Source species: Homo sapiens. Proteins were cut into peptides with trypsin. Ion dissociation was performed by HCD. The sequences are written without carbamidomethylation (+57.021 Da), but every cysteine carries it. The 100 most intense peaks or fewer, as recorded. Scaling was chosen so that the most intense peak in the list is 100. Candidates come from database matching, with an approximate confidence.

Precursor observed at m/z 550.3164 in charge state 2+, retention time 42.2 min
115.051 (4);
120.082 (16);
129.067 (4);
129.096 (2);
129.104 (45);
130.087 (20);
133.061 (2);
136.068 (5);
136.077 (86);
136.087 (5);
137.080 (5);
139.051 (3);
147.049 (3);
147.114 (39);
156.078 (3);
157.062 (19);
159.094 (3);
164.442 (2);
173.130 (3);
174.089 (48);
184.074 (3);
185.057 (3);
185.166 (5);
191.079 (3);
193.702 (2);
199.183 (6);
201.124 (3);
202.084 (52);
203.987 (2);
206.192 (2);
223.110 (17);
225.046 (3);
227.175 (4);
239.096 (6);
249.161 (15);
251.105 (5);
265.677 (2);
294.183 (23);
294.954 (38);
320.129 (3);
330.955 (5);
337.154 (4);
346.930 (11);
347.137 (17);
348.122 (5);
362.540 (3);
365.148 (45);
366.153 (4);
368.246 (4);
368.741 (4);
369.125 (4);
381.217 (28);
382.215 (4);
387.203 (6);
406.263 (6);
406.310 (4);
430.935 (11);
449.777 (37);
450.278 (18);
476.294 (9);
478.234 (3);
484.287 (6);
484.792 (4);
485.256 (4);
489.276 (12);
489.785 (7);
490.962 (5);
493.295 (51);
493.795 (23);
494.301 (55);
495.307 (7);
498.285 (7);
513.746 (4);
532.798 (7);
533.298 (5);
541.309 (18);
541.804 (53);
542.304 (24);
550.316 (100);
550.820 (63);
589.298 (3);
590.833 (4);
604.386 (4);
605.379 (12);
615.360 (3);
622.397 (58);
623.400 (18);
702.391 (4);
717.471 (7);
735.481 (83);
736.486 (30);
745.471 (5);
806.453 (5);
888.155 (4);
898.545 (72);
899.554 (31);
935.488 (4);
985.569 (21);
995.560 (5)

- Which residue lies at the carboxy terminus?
  That is lysine (K).

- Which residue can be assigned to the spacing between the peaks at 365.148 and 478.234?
  Gap of 113.086 observed, consistent with residue mass 113.084 for leucine or isoleucine (L/I).

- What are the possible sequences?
  1. NSYIKLSFK | almost certain

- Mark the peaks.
  147.114 -> y1 | 294.183 -> y2 | 381.217 -> y3 | 494.301 -> y4 | 622.397 -> y5 | 735.481 -> y6 | 368.246 -> y6++ | 898.545 -> y7 | 449.777 -> y7++ | 493.295 -> y8++ | 202.084 -> b2 | 365.148 -> b3 | 478.234 -> b4 | 806.453 -> b7 | 129.104 -> y1-H2O | 130.087 -> y1-NH3 | 476.294 -> y4-H2O | 604.386 -> y5-H2O | 717.471 -> y6-H2O | 484.287 -> y8-H2O++ | 184.074 -> b2-H2O | 185.057 -> b2-NH3 | 347.137 -> b3-H2O | 348.122 -> b3-NH3 | 589.298 -> b5-NH3 | 702.391 -> b6-NH3 | 174.089 -> a2 | 337.154 -> a3 | 541.309 -> prec-H2O++ | 541.804 -> prec-NH3++ | 550.316 -> prec++ | 173.130 -> internal LS-CO | 201.124 -> internal LS | 223.110 -> internal SY-CO | 251.105 -> internal SY | 120.082 -> imm(F) | 136.077 -> imm(Y) | 137.080 -> imm(Y) iso1 | 366.153 -> b3 iso1 | 450.278 -> y7++ iso1 | 484.792 -> y8-H2O++ iso1 | 493.795 -> y8++ iso1 | 495.307 -> y4 iso1 | 542.304 -> prec-NH3++ iso1 | 550.820 -> prec++ iso1 | 623.400 -> y5 iso1 | 736.486 -> y6 iso1 | 899.554 -> y7 iso1